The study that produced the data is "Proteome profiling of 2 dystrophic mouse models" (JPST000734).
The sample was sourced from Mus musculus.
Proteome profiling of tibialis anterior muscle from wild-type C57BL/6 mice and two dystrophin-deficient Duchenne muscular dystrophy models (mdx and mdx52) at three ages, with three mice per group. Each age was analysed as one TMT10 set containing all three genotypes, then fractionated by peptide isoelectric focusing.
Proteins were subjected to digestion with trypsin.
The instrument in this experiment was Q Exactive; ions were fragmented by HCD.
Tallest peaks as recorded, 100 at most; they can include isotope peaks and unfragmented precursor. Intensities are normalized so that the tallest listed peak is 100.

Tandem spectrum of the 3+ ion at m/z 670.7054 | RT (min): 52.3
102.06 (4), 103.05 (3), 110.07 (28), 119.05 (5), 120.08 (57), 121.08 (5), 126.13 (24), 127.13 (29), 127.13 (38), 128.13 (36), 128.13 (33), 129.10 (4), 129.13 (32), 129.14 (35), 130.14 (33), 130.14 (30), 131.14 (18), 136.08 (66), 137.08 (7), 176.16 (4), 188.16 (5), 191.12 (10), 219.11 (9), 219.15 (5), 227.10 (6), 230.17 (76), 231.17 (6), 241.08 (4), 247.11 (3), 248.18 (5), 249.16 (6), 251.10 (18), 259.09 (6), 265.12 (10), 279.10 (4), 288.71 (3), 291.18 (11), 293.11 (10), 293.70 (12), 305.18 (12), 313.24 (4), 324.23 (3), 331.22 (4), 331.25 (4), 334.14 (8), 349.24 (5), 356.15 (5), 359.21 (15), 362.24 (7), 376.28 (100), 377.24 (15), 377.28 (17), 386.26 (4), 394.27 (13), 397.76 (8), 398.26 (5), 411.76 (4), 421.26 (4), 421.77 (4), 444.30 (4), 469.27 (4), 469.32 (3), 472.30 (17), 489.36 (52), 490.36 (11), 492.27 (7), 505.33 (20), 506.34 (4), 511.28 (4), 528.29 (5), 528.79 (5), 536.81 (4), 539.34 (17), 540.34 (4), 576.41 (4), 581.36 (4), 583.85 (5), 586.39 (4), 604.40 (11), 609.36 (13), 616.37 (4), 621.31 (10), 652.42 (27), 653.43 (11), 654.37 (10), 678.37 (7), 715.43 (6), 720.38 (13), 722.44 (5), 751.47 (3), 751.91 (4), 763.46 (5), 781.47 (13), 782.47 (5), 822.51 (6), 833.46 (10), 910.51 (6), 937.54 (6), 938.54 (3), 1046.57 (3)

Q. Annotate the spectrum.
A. 376.28 (y1); 230.17 (cleaved tag); 136.08 (immonium Y); 120.08 (immonium F); 489.36 (y2); 127.13 (reporter); 128.13 (reporter); 129.14 (reporter); 130.14 (reporter); 128.13 (reporter); 129.13 (reporter); 130.14 (reporter); 127.13 (reporter); 652.42 (y3); 126.13 (reporter); 505.33 (b2); 131.14 (reporter); 251.10 (int. DY-CO); 377.28 (y1 13C); 781.47 (y4); 293.70 (b3-H2O++); 490.36 (y2 13C); 604.40 (b3); 653.43 (y3 13C); 265.12 (int. YE-CO); 191.12 (int. FA-CO); 293.11 (int. YE); 219.11 (int. FA); 334.14 (int. FAD); 137.08 (immonium Y 13C); 937.54 (b6); 910.51 (y5); 231.17 (cleaved tag 13C); 822.51 (b5); 259.09 (int. EE); 763.46 (y4-H2O); 782.47 (y4 13C); 121.08 (immonium F 13C); 279.10 (int. DY); 241.08 (int. EE-H2O); 586.39 (b3-H2O); 102.06 (immonium E); 506.34 (b2 13C); 576.41 (a3); 469.27 (b6++); 411.76 (b5++); 751.47 (b4); 938.54 (b6 13C)

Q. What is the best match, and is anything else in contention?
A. FK[TMT6plex]VFADYEEYIK[TMT6plex], very strong, 99%